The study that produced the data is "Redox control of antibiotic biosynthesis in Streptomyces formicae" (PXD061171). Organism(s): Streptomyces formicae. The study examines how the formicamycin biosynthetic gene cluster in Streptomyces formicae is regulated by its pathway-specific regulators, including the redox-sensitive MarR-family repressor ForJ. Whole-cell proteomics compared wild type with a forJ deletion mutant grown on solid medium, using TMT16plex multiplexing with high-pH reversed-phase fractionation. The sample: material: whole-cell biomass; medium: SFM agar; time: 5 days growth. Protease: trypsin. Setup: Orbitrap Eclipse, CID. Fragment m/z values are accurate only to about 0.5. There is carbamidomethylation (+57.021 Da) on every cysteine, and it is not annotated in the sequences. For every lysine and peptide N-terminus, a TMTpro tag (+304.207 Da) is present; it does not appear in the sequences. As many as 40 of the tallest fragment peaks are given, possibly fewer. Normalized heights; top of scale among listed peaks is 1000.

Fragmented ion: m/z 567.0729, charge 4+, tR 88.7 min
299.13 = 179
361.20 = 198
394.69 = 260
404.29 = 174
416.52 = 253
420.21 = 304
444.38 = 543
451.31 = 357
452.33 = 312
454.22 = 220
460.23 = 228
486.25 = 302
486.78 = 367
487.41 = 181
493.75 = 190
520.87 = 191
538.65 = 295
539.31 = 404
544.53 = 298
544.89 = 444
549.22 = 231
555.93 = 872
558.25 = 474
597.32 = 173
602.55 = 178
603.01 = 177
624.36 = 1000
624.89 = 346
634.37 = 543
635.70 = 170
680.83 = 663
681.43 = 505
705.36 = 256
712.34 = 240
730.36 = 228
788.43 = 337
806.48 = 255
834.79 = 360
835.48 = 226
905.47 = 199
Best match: TLDATVLHATLLDHVWR, probability 0.99
PTMs: only the fixed ones
Formula: C97[13C]7H166N26[15N]2O28
Theoretical neutral mass: 2264.2602 Da
Intensity explained: 48%
Cleavages seen: 10 of 16
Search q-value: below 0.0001
Identified fragments:
* 299.13 = y4²⁺
* 361.20 = y2
* 460.23 = y3
* 544.89 = y14³⁺
* 555.93 = y9²⁺
* 597.32 = y4
* 603.01 = b14³⁺
* 624.36 = y10²⁺
* 634.37 = b3
* 680.83 = y11²⁺
* 705.36 = b4
* 712.34 = y5
* 730.36 = y12²⁺
* 788.43 = b5-H2O
* 806.48 = b5
* 834.79 = b13²⁺
* 905.47 = b6